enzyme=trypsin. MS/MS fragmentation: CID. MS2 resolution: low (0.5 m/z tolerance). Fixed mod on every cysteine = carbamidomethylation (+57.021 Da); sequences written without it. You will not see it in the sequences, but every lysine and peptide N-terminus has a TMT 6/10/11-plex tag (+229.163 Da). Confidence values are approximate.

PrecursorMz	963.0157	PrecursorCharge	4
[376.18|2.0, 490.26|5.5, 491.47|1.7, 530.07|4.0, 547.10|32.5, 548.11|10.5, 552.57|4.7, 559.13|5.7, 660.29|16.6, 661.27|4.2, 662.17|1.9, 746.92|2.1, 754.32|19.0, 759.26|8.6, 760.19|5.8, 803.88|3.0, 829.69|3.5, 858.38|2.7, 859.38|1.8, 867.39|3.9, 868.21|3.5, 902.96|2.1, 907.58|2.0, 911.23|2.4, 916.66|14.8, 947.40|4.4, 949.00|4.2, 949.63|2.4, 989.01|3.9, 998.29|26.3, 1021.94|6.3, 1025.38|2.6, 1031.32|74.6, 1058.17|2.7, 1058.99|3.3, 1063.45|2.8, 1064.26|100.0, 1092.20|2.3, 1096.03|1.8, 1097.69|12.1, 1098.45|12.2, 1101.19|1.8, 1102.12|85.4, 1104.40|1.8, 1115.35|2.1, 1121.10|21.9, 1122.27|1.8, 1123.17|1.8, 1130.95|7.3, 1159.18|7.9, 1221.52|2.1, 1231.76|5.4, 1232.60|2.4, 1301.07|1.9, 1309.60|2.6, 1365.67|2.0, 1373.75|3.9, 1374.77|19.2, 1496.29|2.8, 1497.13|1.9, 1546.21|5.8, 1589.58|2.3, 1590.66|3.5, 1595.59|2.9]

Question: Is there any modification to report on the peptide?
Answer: None to report.

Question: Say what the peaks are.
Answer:
* 1031.32 = b24^3+
* 547.10 = y3
* 754.32 = b17^3+
* 660.29 = y4
* 916.66 = b21^3+ or y22^3+
* 1097.69 = y26^3+
* 548.11 = y3 isotope
* 759.26 = y5
* 559.13 = b3
* 490.26 = y2
* 661.27 = y4 isotope
* 530.07 = y3-NH3
* 1373.75 = y22^2+
* 1496.29 = b23^2+
* 858.38 = y6
* 1589.58 = y12
* 902.96 = b13^2+
* 376.18 = y1
* 859.38 = y6 isotope

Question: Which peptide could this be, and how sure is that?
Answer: TLDSWRDEFLIQASPRDPENFPFVVLGNK
Confidence in the match: very strong

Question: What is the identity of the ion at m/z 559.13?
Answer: For m/z 559.13, the assignment is b3: the first 3 residues (TLD), charge 1+.

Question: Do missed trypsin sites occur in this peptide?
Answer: The number of missed sites is 2: after R6 and R16.

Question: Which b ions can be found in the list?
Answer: b3, b13, b17, b23 and b24.